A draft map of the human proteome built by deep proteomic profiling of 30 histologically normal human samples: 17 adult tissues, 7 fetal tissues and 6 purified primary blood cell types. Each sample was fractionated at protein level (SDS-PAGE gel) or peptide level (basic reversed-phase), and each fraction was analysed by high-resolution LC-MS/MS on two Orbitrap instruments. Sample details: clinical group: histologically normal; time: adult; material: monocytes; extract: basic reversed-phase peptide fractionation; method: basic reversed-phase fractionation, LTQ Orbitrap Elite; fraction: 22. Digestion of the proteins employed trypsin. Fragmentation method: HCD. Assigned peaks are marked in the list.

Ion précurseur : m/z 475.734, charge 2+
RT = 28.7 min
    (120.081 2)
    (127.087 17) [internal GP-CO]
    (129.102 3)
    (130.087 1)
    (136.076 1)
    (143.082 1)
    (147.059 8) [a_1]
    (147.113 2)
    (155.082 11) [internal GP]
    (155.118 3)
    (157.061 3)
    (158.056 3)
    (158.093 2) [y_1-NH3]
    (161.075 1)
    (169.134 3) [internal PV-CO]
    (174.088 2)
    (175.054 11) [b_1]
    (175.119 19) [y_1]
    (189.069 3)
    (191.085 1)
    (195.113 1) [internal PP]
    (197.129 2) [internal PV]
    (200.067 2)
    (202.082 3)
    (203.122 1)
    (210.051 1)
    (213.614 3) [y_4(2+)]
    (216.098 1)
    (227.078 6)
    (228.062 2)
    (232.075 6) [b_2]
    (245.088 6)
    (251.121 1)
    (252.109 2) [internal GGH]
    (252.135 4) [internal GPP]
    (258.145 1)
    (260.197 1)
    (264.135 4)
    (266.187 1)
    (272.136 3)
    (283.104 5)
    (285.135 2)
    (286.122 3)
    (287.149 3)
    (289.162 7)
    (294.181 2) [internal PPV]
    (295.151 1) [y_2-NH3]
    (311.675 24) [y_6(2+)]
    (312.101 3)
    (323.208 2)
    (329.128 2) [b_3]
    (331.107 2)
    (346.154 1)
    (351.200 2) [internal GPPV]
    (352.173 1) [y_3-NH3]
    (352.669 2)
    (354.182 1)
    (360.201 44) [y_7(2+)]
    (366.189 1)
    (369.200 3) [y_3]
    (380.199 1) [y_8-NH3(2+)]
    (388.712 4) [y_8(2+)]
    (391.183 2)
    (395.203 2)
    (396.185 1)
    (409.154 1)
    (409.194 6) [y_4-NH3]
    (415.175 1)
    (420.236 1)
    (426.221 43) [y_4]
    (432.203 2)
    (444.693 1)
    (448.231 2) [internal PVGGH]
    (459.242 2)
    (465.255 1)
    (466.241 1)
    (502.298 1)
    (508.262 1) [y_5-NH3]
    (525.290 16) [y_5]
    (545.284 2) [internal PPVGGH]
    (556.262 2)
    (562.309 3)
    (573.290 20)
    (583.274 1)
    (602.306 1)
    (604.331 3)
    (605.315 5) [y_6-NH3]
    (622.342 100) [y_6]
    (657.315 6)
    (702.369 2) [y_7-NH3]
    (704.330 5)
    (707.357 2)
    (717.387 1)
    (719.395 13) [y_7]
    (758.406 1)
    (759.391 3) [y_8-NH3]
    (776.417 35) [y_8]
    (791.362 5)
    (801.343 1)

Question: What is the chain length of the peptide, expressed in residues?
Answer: Peptide length = 9 residues.

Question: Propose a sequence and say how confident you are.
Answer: (carb)-MGPPVGGHR [very strong, 99%]